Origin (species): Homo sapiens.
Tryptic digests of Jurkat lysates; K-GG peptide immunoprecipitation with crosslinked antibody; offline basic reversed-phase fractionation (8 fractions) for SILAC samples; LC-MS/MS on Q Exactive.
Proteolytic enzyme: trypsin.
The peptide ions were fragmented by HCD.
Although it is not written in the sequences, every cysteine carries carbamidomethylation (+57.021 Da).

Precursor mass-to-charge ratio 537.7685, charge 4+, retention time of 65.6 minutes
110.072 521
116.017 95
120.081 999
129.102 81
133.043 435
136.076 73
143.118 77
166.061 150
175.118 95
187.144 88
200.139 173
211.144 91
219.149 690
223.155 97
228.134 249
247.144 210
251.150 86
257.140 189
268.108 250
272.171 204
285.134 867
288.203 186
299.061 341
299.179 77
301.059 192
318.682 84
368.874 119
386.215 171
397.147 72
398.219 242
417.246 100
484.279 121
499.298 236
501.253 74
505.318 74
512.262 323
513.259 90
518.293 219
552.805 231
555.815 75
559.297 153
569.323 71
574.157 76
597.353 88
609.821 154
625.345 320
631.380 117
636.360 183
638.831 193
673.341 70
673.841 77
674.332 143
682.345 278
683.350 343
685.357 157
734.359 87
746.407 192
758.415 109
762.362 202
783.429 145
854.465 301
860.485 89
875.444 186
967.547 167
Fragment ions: 175.12 is y1 +R; 272.17 is y2 +P; 386.22 is y3 +N; 499.30 is y4 +L; 636.36 is y5 +H; 318.68 is y5^2; 783.43 is y6 +F; 854.47 is y7 +A; 967.55 is y8 +I; 484.28 is y8^2; 552.81 is y9^2 +H; 368.87 is y9^3; 638.83 is y11^2 +GN[Deamidated]; 682.35 is y12^2 +S; 762.36 is y13^2 +C; 285.13 is b2 +FH; 398.22 is b3 +I; 512.26 is b4 +N; 625.35 is b5 +L; 673.34 is y12-18^2; 257.14 is a2; 597.35 is a5; 200.14 is internal IN-28; 223.16 is internal HI-28; 228.13 is internal IN; 251.15 is internal HI; 397.15 is internal SGN[Deamidated]H; 501.25 is internal INLC; 110.07 is immonium H; 120.08 is immonium F; 133.04 is immonium C(cam); 673.84 is y12-18^2 isotope
Top candidate: FHINLCSGN[Deamidated]HIAFHLNPR
Assignment confidence: 0.99
Modifications: deamidation on N9
Formula: C96H142N30O25S
Calculated monoisotopic mass: 2147.0483 Da
Mass error: -1.6 ppm
Explained intensity: 60%
Precursor neutral mass: 2147.045 Da
Residues the ladder does not order: F1-H2, G8-N9